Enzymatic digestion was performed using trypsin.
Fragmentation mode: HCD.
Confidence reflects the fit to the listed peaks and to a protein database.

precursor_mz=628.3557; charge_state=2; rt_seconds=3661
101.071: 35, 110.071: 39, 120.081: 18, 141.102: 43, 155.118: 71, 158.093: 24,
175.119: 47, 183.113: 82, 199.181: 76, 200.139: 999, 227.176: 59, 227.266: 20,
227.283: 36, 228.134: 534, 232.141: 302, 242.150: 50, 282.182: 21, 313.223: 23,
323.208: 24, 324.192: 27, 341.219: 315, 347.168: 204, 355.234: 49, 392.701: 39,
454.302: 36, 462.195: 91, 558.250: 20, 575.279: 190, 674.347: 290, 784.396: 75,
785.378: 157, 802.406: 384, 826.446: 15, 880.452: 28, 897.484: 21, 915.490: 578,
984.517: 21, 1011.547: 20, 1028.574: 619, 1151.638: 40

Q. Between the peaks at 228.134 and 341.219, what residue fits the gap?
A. Subtraction gives 113.085, which matches the residue mass of leucine or isoleucine (L/I) (113.084).

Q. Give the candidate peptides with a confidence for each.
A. NILLQVLDDGR - 99%

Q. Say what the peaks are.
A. 200.139 = a2 | 1028.574 = y9 | 915.490 = y8 | 228.134 = b2 | 802.406 = y7 | 341.219 = b3 | 232.141 = y2 | 674.347 = y6 | 347.168 = y3 | 575.279 = y5 | 785.378 = y7-NH3 | 462.195 = y4 | 199.181 = internal-IL-CO | 784.396 = y7-H2O | 227.176 = internal-IL | 242.150 = internal-LQ | 355.234 = internal-LLQ | 175.119 = y1 | 392.701 = y7-H2O 2+ | 454.302 = b4 | 101.071 = imm Q | 324.192 = b3-NH3 | 323.208 = b3-H2O | 158.093 = y1-NH3 | 313.223 = a3 | 897.484 = y8-H2O | 1011.547 = y9-NH3 | 558.250 = y5-NH3

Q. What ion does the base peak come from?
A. The peak at m/z 200.139 belongs to a2, i.e. the first 2 residues (NI), charge 1+, minus CO.

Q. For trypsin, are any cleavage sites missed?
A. No, none.